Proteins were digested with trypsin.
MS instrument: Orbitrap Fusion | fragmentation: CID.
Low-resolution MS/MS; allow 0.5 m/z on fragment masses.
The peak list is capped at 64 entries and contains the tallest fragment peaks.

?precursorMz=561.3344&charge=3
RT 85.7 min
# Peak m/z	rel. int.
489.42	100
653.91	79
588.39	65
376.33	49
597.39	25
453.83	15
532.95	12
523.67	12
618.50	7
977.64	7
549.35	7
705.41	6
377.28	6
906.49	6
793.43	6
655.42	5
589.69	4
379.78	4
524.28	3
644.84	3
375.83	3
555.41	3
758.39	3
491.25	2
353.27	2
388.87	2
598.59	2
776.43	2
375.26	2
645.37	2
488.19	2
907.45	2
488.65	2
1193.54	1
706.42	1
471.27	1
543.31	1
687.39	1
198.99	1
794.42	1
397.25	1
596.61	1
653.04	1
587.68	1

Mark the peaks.
489.42	y2
653.91	b10²⁺
588.39	b9-H2O²⁺
376.33	y1
453.83	b6²⁺
532.95	b8²⁺
523.67	b8-H2O²⁺
618.50	y3
977.64	b7
705.41	y4
377.28	y1 M+1
906.49	b6
793.43	b5
379.78	y5-H2O²⁺
644.84	b10-H2O²⁺
555.41	precursor-H2O³⁺
758.39	y5-H2O
353.27	y4²⁺
907.45	b6 M+1
706.42	y4 M+1
543.31	b3
794.42	b5 M+1

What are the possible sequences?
{"[+229.1629]-EIASYLASELK[+229.1629]": "98%"}

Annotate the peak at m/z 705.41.
The signal at m/z 705.41 corresponds to y4, namely the last 4 residues (SELK), charge 1+.

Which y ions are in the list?
y1, y2, y3 and y4.

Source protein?
Protoporphyrinogen IX dehydrogenase [quinone] (hemG, P0ACB6), residues 16 to 26.